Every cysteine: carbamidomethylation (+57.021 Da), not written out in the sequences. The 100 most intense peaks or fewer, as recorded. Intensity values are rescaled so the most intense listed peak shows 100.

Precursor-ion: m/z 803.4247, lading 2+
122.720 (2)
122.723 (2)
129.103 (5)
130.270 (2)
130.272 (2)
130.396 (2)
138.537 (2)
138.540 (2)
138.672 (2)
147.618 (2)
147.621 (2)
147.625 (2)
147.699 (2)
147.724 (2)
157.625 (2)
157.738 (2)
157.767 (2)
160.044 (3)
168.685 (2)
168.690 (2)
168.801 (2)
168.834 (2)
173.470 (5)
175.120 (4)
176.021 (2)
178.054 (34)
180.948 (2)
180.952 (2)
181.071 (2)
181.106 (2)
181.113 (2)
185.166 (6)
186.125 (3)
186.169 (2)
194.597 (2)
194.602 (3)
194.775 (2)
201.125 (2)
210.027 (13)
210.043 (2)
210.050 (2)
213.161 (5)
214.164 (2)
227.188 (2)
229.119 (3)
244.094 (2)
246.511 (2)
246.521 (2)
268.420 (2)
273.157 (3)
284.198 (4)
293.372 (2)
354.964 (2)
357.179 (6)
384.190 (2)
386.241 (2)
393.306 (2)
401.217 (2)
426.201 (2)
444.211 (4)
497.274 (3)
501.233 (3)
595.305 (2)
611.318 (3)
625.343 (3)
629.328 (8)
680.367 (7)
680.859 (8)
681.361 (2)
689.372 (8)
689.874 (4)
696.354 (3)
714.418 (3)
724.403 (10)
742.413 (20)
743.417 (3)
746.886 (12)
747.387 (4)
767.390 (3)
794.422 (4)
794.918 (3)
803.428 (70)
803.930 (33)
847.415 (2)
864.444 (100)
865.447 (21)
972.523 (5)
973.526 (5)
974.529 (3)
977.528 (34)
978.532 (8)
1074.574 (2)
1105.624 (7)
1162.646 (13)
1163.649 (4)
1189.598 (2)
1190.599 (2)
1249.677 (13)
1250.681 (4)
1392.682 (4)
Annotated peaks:
y1: 175.120
internal GK: 186.125
a2: 201.125
b2: 229.119
internal DQ: 244.094
internal SGK: 273.157
b3: 357.179
internal SGKL: 386.241
internal QSGK: 401.217
b4-18: 426.201
b4: 444.211
b10-18^2+: 497.274
b5: 501.233
y4: 595.305
b6-18: 611.318
y11^2+: 625.343
b6: 629.328
y12-18^2+: 680.367
y12-17^2+: 680.859
y12-17^2+ M+1: 681.361
y12^2+: 689.372
y12^2+ M+1: 689.874
y5: 696.354
a7: 714.418
b7-18: 724.403
b7: 742.413
b7 M+1: 743.417
y13^2+: 746.886
y13^2+ M+1: 747.387
y6: 767.390
precursor-18^2+: 794.422
precursor-18^2+ M+1: 794.918
precursor^2+: 803.428
precursor^2+ M+1: 803.930
y7-17: 847.415
y7: 864.444
y7 M+1: 865.447
y8: 977.528
y8 M+1: 978.532
y9: 1105.624
y10: 1162.646
y10 M+1: 1163.649
y11: 1249.677
y11 M+1: 1250.681
Suggested sequence: IDQSGKLPATCFLR [confident, 99%]
Precursor error: +0.2 ppm
Matched intensity: 71%
Backbone bonds with an ion: 11 of 13
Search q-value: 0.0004
Protein match: DNA-directed RNA polymerase subunit beta (rpoB, Q1Q128)
Position in protein: 179-192
Protein's organism: Kuenenia stuttgartiensis
Measured neutral mass: 1604.835 Da

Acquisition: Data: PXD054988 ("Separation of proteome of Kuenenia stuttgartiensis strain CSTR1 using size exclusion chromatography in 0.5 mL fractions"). Sample origin: Candidatus Kuenenia stuttgartensis. Conditions of this sample: run type: fraction series; strain: CSTR1; material: cell extract; extract: size exclusion fraction F4 (0.5 mL); fraction: F4. Proteins were subjected to digestion with trypsin. Fragment spectra were generated by HCD and measured on Orbitrap Fusion.